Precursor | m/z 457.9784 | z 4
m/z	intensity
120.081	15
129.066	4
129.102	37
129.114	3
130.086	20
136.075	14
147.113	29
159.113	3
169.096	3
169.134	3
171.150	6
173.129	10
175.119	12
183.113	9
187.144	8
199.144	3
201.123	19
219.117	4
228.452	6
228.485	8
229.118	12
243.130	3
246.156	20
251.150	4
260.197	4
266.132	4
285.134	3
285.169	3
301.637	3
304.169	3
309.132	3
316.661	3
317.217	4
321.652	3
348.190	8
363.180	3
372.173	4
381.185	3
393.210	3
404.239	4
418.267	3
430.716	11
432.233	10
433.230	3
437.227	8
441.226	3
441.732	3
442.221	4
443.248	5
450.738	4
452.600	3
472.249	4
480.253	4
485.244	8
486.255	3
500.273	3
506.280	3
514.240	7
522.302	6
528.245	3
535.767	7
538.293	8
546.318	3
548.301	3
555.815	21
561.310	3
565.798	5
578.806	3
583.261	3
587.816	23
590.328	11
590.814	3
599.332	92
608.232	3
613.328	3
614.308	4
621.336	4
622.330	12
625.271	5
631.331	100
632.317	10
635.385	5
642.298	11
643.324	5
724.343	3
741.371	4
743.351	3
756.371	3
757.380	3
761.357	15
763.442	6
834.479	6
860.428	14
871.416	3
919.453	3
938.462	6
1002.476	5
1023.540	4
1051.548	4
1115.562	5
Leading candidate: NNREQVEVVEFHSNK (prob. 99%)
Molecular formula: C77H121N25O27 | Monoisotopic mass: 1827.8864 Da | Matched intensity: 28% | Cleavages seen: 10 of 14 | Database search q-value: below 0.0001 | Source protein: 40S small subunit processome assembly factor 1 (FSAF1, Q8NDD1) | Residues the ladder does not order: N1-E4, S13-N14
Interpreted peaks:
| m/z | ion |
|---|---|
| 147.11 | y1 |
| 348.19 | y3 |
| 485.24 | y4 |
| 243.13 | y4++ |
| 632.32 | y5 |
| 316.66 | y5++ |
| 761.36 | y6 |
| 381.19 | y6++ |
| 860.43 | y7 |
| 430.72 | y7++ |
| 480.25 | y8++ |
| 514.24 | b4 |
| 642.30 | b5 |
| 321.65 | b5++ |
| 741.37 | b6 |
| 129.10 | y1-H2O |
| 130.09 | y1-NH3 |
| 614.31 | y5-H2O |
| 743.35 | y6-H2O |
| 372.17 | y6-H2O++ |
| 535.77 | y9-H2O++ |
| 625.27 | b5-NH3 |
| 724.34 | b6-NH3 |
| 120.08 | immonium F |
| 129.11 | immonium R |
Apparently also in the isolation window: ISVREPM[Oxidation]QTGIK/3 at m/z 458.92, with b2 201.12, y2 260.20, y3 317.22, y4 418.27, y8 919.45, b10 1115.56

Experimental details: Sample species: Homo sapiens. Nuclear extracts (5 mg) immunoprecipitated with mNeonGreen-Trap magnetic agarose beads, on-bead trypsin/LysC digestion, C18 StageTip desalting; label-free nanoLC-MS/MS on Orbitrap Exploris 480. The sample: strain: HEK-293T; material: nuclear extract; extract: mNeonGreen-Trap immunoprecipitation. The peptides result from digestion with trypsin. Tandem mass spectra were obtained on Orbitrap Exploris 480 by means of HCD fragmentation.